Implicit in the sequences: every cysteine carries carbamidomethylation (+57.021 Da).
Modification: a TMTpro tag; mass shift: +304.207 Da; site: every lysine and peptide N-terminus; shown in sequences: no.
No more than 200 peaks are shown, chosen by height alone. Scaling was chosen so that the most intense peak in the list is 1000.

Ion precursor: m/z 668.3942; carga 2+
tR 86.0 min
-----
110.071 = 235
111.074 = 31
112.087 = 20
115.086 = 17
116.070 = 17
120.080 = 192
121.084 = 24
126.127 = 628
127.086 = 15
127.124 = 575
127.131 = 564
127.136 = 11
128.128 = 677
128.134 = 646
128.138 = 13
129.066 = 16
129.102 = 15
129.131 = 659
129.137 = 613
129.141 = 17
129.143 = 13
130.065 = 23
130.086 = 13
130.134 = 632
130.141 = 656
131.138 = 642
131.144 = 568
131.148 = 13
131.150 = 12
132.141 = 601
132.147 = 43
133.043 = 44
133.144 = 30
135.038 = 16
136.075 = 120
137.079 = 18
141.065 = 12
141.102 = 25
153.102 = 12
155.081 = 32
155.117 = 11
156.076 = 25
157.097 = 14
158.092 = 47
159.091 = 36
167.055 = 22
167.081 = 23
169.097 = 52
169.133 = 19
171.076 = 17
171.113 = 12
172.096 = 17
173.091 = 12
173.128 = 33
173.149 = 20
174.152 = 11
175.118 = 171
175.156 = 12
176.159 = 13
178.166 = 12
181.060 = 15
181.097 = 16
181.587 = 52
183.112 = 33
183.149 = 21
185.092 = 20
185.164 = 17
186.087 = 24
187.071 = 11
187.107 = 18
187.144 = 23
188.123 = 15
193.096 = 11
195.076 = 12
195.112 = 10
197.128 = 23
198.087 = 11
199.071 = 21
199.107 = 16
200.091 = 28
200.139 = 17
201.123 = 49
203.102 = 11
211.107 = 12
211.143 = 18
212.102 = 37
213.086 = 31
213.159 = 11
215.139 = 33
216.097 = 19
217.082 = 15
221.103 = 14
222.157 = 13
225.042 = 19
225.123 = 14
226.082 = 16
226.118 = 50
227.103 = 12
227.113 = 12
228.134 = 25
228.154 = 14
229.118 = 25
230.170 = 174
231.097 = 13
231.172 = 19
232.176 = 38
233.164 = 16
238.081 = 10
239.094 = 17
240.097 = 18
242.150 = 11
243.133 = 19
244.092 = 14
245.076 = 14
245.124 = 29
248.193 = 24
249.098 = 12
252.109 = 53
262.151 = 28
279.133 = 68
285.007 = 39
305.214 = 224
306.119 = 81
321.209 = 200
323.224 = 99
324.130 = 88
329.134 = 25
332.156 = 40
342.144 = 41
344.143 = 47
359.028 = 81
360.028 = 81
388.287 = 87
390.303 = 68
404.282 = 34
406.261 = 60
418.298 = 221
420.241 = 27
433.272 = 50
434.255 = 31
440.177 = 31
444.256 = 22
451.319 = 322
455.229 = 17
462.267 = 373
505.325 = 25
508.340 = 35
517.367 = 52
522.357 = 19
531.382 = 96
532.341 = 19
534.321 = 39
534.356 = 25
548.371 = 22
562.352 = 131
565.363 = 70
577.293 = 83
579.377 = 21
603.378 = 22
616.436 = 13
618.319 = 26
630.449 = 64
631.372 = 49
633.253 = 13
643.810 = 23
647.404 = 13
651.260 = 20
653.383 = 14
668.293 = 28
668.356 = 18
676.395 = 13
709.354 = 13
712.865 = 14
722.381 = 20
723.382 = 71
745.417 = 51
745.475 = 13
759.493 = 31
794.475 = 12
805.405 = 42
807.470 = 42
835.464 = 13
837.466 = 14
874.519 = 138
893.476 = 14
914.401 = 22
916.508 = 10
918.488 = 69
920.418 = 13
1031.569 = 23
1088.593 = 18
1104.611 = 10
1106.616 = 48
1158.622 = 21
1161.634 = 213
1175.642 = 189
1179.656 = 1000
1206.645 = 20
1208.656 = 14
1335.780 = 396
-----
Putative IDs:
#1 LIVEN(deam)LSSR (secure, 99%)
Modifications: deamidation on N5 | Theoretical neutral mass: 1334.7730 Da | Precursor error: +0.6 ppm | Bonds covered: 7 of 8 | Order not shown by the fragments: L6-S7
Interpreted peaks:
ion	m/z
imm(R-17)	112.09
tag reporter	126.13
tag reporter	127.12
tag reporter	127.13
tag reporter	127.14
tag reporter	128.13
tag reporter	128.13
tag reporter	128.14
tag reporter	129.13
tag reporter	129.14
tag reporter	129.14
tag reporter	129.14
tag reporter	130.13
tag reporter	130.14
tag reporter	131.14
tag reporter	131.14
tag reporter	131.15
tag reporter	131.15
tag reporter	132.14
tag reporter	132.15
tag reporter	133.14
y(1)-17	158.09
y(1)	175.12
y(2)-17	245.12
y(2)	262.15
cleaved tag	305.21
y(3)-17	332.16
a(1)	390.30
b(1)	418.30
y(4)-18	444.26
y(4)	462.27
b(2)	531.38
y(5)	577.29
b(3)	630.45
b(4)	759.49
y(7)	805.41
b(5)	874.52
y(8)	918.49
prec	1335.78

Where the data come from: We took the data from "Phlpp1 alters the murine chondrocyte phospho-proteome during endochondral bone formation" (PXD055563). The material is from Mus musculus. Conditions of this sample: material: chondrocytes; extract: total protein (unenriched); fraction: 04. The protease used was trypsin. The mass spectrometer was Orbitrap Fusion Lumos.